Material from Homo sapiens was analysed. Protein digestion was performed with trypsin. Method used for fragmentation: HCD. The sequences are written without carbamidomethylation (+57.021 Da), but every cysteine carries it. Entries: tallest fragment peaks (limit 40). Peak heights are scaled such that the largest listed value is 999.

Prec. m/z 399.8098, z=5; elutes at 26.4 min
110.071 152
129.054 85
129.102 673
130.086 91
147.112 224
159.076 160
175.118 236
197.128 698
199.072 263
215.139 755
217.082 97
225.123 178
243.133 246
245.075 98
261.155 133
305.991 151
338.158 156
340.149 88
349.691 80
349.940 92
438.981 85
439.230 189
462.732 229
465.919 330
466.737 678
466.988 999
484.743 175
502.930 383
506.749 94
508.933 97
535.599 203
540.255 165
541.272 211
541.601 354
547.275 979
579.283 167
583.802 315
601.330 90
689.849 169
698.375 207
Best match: LELDETKHQNQLRENK [probable]
Formula: C83H139N27O30 | Precursor error: -2.8 ppm | Share of listed intensity explained: 41% | Order not fixed by the main ion series: L1-E2, T6-K7, H8-E14
Peak annotations: 110.071 (imm H), 129.102 (y1-18), 130.086 (y1-17), 147.112 (y1), 215.139 (a2), 225.123 (b2-18), 243.133 (b2), 261.155 (y2), 465.919 (y11^3), 508.933 (y12^3), 547.275 (y13^3), 583.802 (y9^2), 698.375 (y11^2)